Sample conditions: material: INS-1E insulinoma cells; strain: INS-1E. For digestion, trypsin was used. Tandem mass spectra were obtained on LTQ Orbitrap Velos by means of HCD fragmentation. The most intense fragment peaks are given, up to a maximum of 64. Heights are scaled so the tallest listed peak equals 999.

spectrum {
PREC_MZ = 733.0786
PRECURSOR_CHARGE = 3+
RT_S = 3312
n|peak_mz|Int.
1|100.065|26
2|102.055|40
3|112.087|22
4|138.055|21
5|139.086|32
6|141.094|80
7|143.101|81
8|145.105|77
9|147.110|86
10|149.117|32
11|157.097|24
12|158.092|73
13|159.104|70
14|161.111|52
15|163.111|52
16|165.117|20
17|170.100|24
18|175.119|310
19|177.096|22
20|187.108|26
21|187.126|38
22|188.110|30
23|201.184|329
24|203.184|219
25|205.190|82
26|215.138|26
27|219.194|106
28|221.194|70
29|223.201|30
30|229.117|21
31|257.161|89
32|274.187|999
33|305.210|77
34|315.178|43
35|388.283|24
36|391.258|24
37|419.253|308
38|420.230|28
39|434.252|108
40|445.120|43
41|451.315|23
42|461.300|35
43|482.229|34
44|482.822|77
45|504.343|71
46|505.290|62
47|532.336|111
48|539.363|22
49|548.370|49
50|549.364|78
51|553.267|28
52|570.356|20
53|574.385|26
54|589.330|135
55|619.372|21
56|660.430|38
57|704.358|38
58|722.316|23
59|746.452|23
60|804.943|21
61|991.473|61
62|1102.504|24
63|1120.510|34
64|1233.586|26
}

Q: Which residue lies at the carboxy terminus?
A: Arginine, R.

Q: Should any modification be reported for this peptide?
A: Yes. Mods: an iTRAQ 8-plex tag on the N-terminus and an iTRAQ 8-plex tag on K3.

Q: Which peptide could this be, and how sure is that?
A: (itraq8)-NLK(itraq8)LEGTEDLSDVR - 99%

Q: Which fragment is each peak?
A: 175.119 y1+ +R, 274.187 y2+ +V, 589.330 y5+ +LSD, 704.358 y6+ +D, 991.473 y9+ +GTE, 1120.510 y10+ +E, 1233.586 y11+ +L, 419.253 b1+ +(itraq8)-N, 532.336 b2+ +L, 482.822 b3++ +K(itraq8), 539.363 b4++ +L, 804.943 b9++, 158.092 y1-NH3+, 257.161 y2-NH3+, 1102.504 y10-H2O+, 391.258 a1+, 504.343 a2+, 229.117 internal DL, 102.055 imm. E, 112.087 imm. R-NH3, 305.210 tag ion

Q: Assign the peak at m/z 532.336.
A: The ion observed at m/z 532.336 is b2+. It represents the first 2 residues (NL), charge 1+.

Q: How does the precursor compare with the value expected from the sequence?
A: Using the theoretical m/z of 733.0810, one obtains an error of -3.3 ppm.

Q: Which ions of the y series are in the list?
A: y1, y2, y5, y6, y9, y10 and y11.

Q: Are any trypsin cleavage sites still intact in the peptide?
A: 1, C-terminal to K3.